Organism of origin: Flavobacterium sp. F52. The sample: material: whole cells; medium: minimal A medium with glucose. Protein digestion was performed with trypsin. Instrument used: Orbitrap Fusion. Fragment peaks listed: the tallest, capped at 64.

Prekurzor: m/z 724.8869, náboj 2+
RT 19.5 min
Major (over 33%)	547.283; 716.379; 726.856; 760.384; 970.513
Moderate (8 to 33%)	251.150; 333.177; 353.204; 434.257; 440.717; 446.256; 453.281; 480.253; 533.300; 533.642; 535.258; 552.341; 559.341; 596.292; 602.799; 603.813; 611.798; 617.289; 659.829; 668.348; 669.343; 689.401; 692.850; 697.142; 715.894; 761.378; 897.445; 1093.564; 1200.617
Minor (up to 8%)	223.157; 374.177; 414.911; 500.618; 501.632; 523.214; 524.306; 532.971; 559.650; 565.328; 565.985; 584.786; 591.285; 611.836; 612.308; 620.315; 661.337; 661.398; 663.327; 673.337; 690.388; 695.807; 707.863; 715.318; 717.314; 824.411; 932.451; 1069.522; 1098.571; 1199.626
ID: ILEPVHPNDVSTK - 0.99
Modified residues: none; Formula: C64H105N17O21; Cleavages seen: 7 of 12; Observed mass: 1447.759 Da
Marked peaks: y10^2 = 547.283, p-NH3^2 = 716.379, y7 = 760.384, p-H2O^2 = 715.894, b6 = 689.401, y8 = 897.445, y10 = 1093.564, y11-H2O^2 = 602.799, y4 = 434.257, y12^2 = 668.348, b5 = 552.341, y11^2 = 611.798, y8-NH3^2 = 440.717, y12-NH3^2 = 659.829, y6 = 663.327
Looks chimeric with: LHTQPGEQLIADK, charge 2, m/z 725.39; its peaks: b2 = 251.150, y3 = 333.177, b4 = 480.253, y5 = 559.341, y11 = 1199.626